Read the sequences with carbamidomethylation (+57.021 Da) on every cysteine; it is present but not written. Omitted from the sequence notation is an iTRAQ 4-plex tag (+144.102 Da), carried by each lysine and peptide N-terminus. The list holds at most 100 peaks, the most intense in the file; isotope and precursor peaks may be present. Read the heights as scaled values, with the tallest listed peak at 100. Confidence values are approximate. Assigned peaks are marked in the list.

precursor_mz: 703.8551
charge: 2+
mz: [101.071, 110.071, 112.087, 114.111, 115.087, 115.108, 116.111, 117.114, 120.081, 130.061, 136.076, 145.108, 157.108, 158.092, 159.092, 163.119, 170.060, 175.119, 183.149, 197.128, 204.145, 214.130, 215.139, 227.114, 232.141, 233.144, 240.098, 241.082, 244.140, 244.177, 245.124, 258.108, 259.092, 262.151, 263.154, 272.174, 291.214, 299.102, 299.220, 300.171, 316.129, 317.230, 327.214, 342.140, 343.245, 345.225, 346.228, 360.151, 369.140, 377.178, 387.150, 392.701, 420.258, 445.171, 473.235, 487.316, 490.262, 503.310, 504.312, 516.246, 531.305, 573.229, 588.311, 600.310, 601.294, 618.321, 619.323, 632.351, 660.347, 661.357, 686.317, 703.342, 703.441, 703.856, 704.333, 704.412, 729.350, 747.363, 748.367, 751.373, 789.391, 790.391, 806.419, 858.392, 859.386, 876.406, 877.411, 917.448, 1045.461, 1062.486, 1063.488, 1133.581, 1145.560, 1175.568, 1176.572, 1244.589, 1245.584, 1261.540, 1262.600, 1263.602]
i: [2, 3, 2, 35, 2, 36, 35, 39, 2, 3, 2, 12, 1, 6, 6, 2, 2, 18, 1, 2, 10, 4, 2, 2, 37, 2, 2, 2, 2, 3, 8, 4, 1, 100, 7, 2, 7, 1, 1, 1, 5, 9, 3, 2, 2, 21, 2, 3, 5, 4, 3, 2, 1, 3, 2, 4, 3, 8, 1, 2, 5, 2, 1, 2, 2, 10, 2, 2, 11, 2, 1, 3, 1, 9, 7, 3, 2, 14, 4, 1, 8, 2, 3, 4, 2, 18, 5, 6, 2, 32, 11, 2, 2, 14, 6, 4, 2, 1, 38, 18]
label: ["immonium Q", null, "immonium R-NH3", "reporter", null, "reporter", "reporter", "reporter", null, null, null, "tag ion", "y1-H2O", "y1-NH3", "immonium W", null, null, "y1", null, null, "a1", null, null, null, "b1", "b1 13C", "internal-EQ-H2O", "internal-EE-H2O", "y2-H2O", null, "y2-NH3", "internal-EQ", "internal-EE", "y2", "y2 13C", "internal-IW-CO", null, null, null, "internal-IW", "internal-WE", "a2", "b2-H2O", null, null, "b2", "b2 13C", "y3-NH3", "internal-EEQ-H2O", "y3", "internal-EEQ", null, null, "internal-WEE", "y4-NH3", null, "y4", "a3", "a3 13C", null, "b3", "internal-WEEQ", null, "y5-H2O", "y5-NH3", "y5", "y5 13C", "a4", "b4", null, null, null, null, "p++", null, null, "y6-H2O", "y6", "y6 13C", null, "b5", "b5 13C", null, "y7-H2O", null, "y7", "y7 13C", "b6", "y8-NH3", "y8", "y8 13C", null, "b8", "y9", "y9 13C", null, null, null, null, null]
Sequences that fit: {"SIWEEQIN(deam)SR": "99%"}
PTMs: deamidation on N8
Elemental formula: C58[13C]3H95N16[15N]O21
Bond coverage: 9 of 9
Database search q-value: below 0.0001
Taxon: Mus musculus
Observed mass: 1405.696 Da

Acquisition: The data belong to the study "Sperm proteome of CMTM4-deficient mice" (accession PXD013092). Taxonomy: Mus musculus. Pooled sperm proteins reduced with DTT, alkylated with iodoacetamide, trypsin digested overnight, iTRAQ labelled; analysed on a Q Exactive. Experimental condition: material: sperm; itraq mix: Cmtm4 knockout and wild type. Enzyme used for proteolysis: trypsin. For these measurements the instrument was Q Exactive.